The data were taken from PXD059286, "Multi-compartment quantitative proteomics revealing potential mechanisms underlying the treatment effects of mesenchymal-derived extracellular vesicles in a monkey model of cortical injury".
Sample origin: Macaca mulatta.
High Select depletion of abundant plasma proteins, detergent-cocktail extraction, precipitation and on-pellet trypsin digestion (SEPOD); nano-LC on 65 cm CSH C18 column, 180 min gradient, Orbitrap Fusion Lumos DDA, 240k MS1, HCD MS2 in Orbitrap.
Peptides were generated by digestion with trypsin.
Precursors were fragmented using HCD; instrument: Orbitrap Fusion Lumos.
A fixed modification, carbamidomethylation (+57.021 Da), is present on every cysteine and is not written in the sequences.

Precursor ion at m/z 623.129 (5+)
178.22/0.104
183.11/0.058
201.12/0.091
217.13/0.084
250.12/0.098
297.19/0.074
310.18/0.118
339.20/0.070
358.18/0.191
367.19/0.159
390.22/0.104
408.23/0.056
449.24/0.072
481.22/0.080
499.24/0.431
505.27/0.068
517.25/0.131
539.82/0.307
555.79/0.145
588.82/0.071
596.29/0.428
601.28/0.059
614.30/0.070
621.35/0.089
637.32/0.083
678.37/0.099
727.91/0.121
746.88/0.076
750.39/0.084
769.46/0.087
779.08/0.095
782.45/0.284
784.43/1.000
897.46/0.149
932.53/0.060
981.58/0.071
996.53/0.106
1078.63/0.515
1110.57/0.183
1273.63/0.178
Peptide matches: {"EVKCPFPLRPDNGFVNYPAKPVLYYK": "90%"}
PTMs: only the fixed ones; Intensity explained: 69%; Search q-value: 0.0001; Protein: Beta-2-glycoprotein 1 (EGK_08894, G7NJA8); Protein positions: 202-227; Stretches of unproven order: E1-C4, P7-F14, A19-K20, P21-Y24, Y25-K26
Peaks accounted for:
178.22/0.104 [n/a]
183.11/0.058 [n/a]
201.12/0.091 [a2]
217.13/0.084 [n/a]
250.12/0.098 [b4-H2O^2]
297.19/0.074 [PAK internal]
310.18/0.118 [y2]
339.20/0.070 [b3-H2O]
358.18/0.191 [n/a]
367.19/0.159 [n/a]
390.22/0.104 [n/a]
408.23/0.056 [n/a]
449.24/0.072 [n/a]
481.22/0.080 [n/a]
499.24/0.431 [b4-H2O]
505.27/0.068 [n/a]
517.25/0.131 [b4]
539.82/0.307 [y9^2]
555.79/0.145 [b9-NH3^2]
588.82/0.071 [n/a]
596.29/0.428 [b5-H2O]
601.28/0.059 [n/a]
614.30/0.070 [b5]
621.35/0.089 [y10^2]
637.32/0.083 [n/a]
678.37/0.099 [y11^2]
727.91/0.121 [y12^2]
746.88/0.076 [b13-H2O^2]
750.39/0.084 [n/a]
769.46/0.087 [n/a]
779.08/0.095 [n/a]
782.45/0.284 [y6]
784.43/1.000 [y20^3]
897.46/0.149 [n/a]
932.53/0.060 [n/a]
981.58/0.071 [y8]
996.53/0.106 [n/a]
1078.63/0.515 [y9]
1110.57/0.183 [b9-NH3]
1273.63/0.178 [n/a]